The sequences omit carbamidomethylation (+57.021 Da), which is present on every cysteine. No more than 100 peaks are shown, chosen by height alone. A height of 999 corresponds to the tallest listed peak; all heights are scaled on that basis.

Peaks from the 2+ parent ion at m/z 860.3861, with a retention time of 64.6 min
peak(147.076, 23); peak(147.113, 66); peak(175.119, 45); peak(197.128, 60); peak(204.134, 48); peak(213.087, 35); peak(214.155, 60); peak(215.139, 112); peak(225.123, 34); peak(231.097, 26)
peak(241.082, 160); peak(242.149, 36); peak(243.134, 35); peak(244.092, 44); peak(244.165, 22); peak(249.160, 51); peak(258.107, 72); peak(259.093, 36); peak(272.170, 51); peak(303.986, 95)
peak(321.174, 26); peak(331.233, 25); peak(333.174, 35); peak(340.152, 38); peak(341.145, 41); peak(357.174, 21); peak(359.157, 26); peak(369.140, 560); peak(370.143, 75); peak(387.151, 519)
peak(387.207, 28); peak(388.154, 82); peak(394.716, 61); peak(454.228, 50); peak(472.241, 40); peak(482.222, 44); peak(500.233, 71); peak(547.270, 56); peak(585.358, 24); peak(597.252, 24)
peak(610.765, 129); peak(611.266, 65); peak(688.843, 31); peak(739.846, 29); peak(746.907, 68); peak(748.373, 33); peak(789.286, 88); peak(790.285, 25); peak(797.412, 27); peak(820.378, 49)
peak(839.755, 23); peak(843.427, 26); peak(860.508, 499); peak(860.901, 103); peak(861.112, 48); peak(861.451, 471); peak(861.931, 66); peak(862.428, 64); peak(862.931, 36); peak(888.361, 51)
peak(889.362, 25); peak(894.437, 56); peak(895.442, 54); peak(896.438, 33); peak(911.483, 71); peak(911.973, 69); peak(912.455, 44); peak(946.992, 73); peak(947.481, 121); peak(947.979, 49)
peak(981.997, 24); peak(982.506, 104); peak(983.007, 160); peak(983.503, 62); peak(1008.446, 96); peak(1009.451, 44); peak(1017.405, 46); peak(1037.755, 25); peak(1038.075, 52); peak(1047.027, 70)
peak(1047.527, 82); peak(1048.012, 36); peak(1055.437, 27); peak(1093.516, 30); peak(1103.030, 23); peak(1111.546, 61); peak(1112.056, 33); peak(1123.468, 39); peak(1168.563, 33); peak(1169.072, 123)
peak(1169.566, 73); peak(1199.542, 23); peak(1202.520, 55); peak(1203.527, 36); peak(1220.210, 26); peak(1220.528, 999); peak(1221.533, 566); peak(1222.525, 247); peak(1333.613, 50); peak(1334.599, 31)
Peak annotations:
y1: 147.113
y2: 204.134
y3: 333.174
y5: 547.270
y7: 820.378
y9: 1008.446
y10: 1123.468
y11: 1220.528
y11^2+: 610.765
y12: 1333.613
b2: 259.093
b3: 387.151
b4: 500.233
y11-H2O: 1202.520
b2-H2O: 241.082
b3-H2O: 369.140
b4-H2O: 482.222
a2: 231.097
a3: 359.157
a4: 472.241
int. PD: 213.087
int. QI-CO: 214.155
int. QI: 242.149
int. EQ: 258.107
int. QIPD: 454.228
b3-H2O iso1: 370.143
b3 iso1: 388.154
y11^2+ iso1: 611.266
y9 iso1: 1009.451
y11-H2O iso1: 1203.527
y11 iso1: 1221.533
Putative peptide: EEQIPDGMCIDVEGK
ID confidence: firm
PTMs: only the fixed ones; Formula: C70H114N18O28S2; Precursor mass error: +4.9 ppm; Matched intensity: 48%; Bonds covered: 10 of 14; Measured neutral mass: 1718.758 Da; Residues the ladder does not order: G7-M8, C9-I10, D11-V12

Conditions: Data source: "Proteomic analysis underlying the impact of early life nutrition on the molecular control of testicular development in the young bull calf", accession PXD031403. The sample was prepared from Bos taurus. Conditions of this sample: material: testes parenchyma. Digested with trypsin. The spectra come from Q Exactive, and fragmentation was by HCD.